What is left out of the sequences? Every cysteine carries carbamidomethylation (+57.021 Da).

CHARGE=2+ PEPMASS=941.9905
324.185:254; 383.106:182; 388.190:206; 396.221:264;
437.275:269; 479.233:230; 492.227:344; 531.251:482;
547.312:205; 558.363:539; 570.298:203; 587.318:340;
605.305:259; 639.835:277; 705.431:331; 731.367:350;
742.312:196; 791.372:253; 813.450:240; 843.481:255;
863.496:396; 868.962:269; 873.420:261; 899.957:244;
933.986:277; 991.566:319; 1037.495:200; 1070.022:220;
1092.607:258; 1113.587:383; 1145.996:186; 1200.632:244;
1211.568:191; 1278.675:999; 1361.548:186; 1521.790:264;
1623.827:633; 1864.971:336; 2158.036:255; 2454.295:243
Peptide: FITGWGETQGTFGAGLLK
Estimated confidence: fairly high
PTMs: none
Error: +2.1 ppm
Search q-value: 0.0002
Taxon: Homo sapiens
Precursor neutral mass: 1881.966 Da
Residues whose order the peaks leave open: F1-T3, G4-W5, G6-E7, G10-T11, G13-K18
Annotation:
mz,ion
558.363,y6
605.305,b5
639.835,y13²⁺
705.431,y7
791.372,b7
863.496,y9
991.566,y10
1092.607,y11
1278.675,y13
1521.790,y15

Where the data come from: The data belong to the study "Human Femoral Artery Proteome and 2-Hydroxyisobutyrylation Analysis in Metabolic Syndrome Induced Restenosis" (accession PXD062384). The sample was prepared from Homo sapiens. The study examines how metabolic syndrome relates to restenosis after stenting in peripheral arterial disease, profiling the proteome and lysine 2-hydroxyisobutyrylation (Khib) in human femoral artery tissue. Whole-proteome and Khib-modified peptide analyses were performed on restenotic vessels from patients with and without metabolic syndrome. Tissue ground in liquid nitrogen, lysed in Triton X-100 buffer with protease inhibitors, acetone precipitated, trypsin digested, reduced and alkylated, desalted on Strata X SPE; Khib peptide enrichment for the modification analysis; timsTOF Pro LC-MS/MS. Protein cleavage by trypsin. Tandem mass spectra were obtained on timsTOF Pro. Multiply charged fragments may be listed at their singly charged m/z, since the data were charge-deconvoluted.